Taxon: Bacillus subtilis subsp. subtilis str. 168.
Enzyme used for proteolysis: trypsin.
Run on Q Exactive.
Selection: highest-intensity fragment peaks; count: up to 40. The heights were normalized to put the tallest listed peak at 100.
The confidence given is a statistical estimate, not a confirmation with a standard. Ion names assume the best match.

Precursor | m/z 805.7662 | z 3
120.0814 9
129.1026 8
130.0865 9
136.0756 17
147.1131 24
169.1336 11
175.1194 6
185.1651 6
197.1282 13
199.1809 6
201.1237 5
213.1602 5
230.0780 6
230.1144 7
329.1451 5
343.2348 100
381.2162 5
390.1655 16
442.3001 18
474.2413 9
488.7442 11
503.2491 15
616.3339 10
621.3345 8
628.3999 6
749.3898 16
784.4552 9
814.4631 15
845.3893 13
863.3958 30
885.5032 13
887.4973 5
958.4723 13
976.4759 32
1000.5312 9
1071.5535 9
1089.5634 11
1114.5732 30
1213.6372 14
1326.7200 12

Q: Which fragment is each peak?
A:
129.10: y1-H2O
130.09: y1-NH3
136.08: immonium Y
147.11: y1
169.13: int(VP-CO)
185.17: int(IV-CO)
197.13: int(VP)
213.16: int(IV)
230.08: int(ND)
230.11: b2
329.15: int(VND)
343.23: y3
390.17: int(PYE)
442.30: y4
474.24: b4
503.25: int(PYEI)
616.33: int(PYEII)
628.40: y6
814.46: y8
845.39: b7-H2O
863.40: b7
885.50: y9
958.47: b8-H2O
976.48: b8
1000.53: y10
1071.55: b9-H2O
1089.56: b9
1114.57: y11
1213.64: y12
1326.72: y13

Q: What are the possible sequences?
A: QTLMPYEIIIVNDAGESVVPVK (0.99)

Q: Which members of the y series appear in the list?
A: y1, y3, y4, y6, y8, y9, y10, y11, y12 and y13.

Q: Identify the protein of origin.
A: Uncharacterized glycosyltransferase YwdF (ywdF, P39614), residues 26 to 47.

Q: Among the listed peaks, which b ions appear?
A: b2, b4, b7, b8 and b9.

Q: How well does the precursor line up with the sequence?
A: Since the calculated m/z is 805.7662, the error works out to 0.0 ppm.